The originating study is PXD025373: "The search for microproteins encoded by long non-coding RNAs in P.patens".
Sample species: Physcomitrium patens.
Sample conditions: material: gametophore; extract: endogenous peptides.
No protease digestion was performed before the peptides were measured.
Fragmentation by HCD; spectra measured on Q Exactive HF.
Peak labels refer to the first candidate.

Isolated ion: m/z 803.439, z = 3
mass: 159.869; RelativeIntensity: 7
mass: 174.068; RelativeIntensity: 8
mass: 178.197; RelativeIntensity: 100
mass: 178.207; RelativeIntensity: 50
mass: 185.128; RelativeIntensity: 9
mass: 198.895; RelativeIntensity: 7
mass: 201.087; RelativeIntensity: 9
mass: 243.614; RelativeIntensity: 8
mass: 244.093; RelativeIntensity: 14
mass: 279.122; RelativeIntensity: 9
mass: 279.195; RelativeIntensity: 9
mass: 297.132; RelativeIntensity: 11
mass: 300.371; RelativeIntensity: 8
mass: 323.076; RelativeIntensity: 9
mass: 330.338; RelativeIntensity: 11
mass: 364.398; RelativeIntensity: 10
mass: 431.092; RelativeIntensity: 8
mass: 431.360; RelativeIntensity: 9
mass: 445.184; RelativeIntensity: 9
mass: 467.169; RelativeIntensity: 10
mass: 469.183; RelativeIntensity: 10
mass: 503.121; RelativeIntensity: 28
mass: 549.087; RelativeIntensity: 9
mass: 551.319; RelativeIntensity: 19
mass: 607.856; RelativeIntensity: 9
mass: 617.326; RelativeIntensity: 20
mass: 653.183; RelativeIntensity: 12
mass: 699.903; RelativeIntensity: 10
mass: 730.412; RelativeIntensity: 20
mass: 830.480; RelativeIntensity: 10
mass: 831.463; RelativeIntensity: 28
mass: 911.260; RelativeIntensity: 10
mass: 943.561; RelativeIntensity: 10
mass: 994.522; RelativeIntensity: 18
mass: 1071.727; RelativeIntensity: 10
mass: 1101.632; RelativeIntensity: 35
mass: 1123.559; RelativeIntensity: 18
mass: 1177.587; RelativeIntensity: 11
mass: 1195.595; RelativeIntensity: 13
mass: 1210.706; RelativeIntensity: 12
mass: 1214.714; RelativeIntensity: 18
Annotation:
- 617.326: y6
- 730.412: y7 +I
- 831.463: y8 +T
- 994.522: y9 +Y
- 1123.559: y10 +E
- 185.128: b2 +IA
- 830.480: b8
- 943.561: b9 +I
- 1101.632: b11 +SA
- 551.319: b11^2+
- 1214.714: b12 +I
- 607.856: b12^2+
- 244.093: y3-18
Ranking:
1) IAEGFAKIISAIAEYTIKINEGG [90%]
Molecular formula: C110H178N26O34; Calculated monoisotopic mass: 2407.2999 Da; Intensity explained: 35%; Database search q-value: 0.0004; Source protein: Uncharacterized protein (LOC112291799, A0A2K1JIX3); Protein's organism: Physcomitrium patens